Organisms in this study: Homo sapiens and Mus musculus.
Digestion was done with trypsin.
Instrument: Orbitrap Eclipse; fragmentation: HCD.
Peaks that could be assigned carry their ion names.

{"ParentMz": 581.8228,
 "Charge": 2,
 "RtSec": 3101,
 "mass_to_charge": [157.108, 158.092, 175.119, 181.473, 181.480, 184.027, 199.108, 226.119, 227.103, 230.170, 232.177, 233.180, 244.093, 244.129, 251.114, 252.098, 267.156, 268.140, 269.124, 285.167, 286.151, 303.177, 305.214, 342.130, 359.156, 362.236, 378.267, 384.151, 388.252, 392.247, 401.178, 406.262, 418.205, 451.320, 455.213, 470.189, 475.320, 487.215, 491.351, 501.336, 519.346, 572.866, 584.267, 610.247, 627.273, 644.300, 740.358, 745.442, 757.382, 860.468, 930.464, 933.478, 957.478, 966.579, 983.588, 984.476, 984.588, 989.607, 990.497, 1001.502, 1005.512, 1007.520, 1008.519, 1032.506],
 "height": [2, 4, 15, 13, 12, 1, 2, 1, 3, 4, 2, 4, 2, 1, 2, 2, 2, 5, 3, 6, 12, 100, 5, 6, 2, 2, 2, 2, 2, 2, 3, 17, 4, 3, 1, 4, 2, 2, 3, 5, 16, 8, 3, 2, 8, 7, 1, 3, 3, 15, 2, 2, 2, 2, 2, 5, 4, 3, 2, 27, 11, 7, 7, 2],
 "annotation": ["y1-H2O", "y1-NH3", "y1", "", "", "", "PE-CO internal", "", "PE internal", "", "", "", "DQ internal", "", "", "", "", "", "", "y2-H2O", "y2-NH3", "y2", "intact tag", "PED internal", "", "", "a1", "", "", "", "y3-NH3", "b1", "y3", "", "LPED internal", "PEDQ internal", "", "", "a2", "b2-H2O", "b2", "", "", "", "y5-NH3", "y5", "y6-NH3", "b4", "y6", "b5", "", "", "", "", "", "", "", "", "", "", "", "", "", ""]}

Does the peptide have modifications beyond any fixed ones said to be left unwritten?
Yes, the peptide has a TMTpro tag on the N-terminus.

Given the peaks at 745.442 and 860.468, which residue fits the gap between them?
The gap amounts to 115.026; the matching residue is aspartate (D) at residue mass 115.027.

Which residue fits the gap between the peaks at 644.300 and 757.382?
A gap of 113.082 fits leucine or isoleucine (L/I), residue mass 113.084.

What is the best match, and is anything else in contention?
[+304.2071]-TLPEDQR
How sure: 0.98